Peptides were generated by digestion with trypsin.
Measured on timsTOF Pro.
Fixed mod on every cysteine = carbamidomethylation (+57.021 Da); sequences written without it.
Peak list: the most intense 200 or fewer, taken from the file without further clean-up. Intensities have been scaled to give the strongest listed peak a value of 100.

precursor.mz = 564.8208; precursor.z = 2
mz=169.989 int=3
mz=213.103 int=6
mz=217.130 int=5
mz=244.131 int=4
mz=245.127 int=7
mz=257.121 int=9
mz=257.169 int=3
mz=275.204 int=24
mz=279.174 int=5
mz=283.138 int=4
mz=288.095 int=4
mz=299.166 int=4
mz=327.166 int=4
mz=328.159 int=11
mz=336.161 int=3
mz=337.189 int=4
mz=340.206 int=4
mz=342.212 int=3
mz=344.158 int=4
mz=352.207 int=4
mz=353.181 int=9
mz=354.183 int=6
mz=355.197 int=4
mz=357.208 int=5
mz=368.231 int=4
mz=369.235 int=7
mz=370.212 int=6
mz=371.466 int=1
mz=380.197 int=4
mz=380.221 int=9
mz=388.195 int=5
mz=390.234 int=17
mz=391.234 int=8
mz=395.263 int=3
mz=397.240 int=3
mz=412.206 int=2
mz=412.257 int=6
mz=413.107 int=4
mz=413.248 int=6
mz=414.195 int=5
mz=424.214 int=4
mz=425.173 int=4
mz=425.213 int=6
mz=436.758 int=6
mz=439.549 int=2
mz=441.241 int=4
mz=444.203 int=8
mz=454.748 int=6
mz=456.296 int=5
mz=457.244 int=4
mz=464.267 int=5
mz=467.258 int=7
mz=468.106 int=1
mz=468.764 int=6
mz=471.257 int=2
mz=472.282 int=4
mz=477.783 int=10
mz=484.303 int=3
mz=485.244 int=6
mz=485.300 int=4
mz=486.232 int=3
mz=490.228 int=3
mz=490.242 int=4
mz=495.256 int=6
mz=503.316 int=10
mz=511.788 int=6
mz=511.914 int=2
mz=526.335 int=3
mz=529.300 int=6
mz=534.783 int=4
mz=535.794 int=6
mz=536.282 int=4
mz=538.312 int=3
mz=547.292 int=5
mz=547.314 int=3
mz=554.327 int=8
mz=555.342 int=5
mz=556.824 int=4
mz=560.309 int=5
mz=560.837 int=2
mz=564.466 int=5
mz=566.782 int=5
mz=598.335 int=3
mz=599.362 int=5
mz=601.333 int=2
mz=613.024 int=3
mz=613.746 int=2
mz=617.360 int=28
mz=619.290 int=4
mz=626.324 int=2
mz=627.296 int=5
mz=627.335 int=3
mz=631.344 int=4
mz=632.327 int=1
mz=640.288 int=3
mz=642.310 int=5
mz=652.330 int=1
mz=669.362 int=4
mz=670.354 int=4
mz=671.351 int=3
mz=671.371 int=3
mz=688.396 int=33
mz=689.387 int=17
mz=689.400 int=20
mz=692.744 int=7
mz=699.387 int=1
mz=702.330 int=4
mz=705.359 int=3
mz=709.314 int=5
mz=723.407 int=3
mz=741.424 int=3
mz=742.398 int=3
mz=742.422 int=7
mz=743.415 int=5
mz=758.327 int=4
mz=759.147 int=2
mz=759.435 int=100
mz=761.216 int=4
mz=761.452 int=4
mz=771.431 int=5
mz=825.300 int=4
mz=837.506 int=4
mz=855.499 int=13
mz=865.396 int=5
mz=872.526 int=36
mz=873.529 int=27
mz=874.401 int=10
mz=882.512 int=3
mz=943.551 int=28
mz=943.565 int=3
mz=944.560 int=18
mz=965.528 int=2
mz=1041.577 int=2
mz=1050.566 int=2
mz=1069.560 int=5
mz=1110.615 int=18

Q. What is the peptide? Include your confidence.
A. NAAIKAIQDGK (high, 98%)

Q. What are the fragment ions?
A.
  759.44 y7
  872.53 y8
  943.55 y9
  873.53 y8 M+1
  944.56 y9 M+1
  855.50 y8-17
  380.22 y7^2
  353.18 b4-17
  257.12 b3
  742.42 y7-17
  370.21 b4
  454.75 b9-17^2
  436.76 y8^2
  414.20 internal-IQDG
  560.31 y5
  631.34 y6
  472.28 y9^2
  342.21 a4
  741.42 y7-18
  397.24 b8-17^2